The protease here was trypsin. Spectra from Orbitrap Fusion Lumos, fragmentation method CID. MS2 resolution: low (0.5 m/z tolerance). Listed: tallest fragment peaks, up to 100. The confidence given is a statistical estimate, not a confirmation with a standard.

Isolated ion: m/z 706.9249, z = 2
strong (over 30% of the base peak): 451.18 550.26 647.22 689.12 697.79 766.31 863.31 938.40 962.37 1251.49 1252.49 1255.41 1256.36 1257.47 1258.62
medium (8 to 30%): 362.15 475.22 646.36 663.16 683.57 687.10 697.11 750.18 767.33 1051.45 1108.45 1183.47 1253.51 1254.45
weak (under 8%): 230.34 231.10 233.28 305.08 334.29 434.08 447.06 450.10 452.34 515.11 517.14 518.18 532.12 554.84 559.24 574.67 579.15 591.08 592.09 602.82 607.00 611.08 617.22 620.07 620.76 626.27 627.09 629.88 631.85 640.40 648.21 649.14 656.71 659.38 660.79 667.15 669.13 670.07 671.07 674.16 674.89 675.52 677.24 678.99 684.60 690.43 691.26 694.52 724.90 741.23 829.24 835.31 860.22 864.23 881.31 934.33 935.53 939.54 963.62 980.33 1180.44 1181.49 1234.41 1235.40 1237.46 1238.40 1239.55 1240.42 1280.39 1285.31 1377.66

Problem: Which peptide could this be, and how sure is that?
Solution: [TMTpro]-GLGDCLVK[TMTpro] (confidence 99%)

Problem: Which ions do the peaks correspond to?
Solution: 451.18 y1 | 550.26 y2 | 663.16 y3 | 766.31 y4 | 881.31 y5 | 938.40 y6 | 1051.45 y7 | 362.15 b1 | 475.22 b2 | 532.12 b3 | 647.22 b4 | 750.18 b5 | 863.31 b6 | 962.37 b7 | 646.36 y3-NH3 | 835.31 a6 | 697.79 prec-H2O++ | 452.34 y1 iso1 | 648.21 b4 iso1 | 767.33 y4 iso1 | 864.23 b6 iso1 | 939.54 y6 iso1

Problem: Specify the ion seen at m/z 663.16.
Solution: m/z 663.16 is labelled y3, which refers to the last 3 residues (LVK), charge 1+.

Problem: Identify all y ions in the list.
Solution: y1, y2, y3, y4, y5, y6 and y7.

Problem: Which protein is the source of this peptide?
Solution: ADP/ATP translocase 2 (SLC25A5, P05141), residues 156 to 163 (shared; other genes: 1).